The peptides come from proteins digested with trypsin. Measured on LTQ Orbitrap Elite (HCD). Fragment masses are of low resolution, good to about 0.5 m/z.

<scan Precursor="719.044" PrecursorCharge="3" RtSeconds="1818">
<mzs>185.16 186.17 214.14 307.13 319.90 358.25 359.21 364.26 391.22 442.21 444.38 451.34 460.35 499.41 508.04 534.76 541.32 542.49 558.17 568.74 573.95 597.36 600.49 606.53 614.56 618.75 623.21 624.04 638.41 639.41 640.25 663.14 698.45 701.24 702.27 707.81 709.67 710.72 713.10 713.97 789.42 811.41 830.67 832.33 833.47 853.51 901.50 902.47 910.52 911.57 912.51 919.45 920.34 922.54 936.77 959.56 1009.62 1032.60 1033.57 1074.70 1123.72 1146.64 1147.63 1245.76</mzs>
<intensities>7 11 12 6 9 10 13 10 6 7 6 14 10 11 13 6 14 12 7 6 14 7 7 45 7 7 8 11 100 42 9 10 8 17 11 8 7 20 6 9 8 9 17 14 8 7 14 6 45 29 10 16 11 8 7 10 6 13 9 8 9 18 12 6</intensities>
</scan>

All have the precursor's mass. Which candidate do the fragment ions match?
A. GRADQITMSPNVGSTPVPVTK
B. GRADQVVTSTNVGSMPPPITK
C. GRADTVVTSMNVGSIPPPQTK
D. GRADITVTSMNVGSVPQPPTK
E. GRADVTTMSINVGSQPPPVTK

Pick E, GRADVTTMSINVGSQPPPVTK. Totals of matched b and y ions: 4 for A, 3 for B, 4 for C, 15 for D and 21 for E.

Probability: 99%
Peak identities: y(6) at 638.41, y(9) at 910.52, y(6) 13C at 639.41, y(9) 13C at 911.57, b(11) at 1146.64, b(7) at 701.24, b(9) at 919.45, b(11)++ at 573.95, y(5) at 541.32, b(8) at 832.33, b(9)-H2O at 901.50, b(10) at 1032.60, b(11) 13C at 1147.63, b(2) at 214.14, b(5) at 499.41, b(9) 13C at 920.34, a(2) at 186.17, b(9)++ at 460.35, b(10) 13C at 1033.57, y(11) at 1123.72, y(6)++ at 319.90, b(12)++ at 623.21, b(8) 13C at 833.47, b(12)-H2O++ at 614.56, y(8) at 853.51, b(6) at 600.49, y(12)++ at 618.75, y(10) at 1009.62, y(4) at 444.38, p-H2O+++ at 713.10, b(12) at 1245.76